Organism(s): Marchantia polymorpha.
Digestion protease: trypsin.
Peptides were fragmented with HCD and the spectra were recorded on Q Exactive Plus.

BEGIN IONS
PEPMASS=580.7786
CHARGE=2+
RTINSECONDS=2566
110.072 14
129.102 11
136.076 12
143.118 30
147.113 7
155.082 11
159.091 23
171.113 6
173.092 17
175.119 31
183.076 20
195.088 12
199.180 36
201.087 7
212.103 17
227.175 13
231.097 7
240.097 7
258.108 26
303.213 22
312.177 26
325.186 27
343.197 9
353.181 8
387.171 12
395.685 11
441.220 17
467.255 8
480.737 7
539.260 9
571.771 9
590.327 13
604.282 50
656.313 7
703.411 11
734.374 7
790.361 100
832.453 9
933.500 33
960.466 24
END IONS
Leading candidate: EAGIWYEHR [99%]
Mods: none; Calculated mass: 1159.5411 Da; Precursor error: +1.4 ppm; Intensity explained: 64%; Backbone bonds with an ion: 7 of 8; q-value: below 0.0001; Observed mass: 1159.543 Da; Residues whose order the peaks leave open: E1-A2
Peak annotations: {"imm H": 110.072, "imm Y": 136.076, "internal-GI-CO": 143.118, "imm W": 159.091, "internal-GI": 171.113, "a(2)": 173.092, "y(1)": 175.119, "b(2)-H2O": 183.076, "b(2)": 201.087, "b(3)-H2O": 240.097, "b(3)": 258.108, "y(2)": 312.177, "b(4)-H2O": 353.181, "y(5)-NH3 2+": 387.171, "y(5) 2+": 395.685, "y(3)": 441.220, "y(7) 2+": 480.737, "b(5)-H2O": 539.260, "precursor-H2O 2+": 571.771, "y(4)": 604.282, "y(5)": 790.361, "y(7)": 960.466}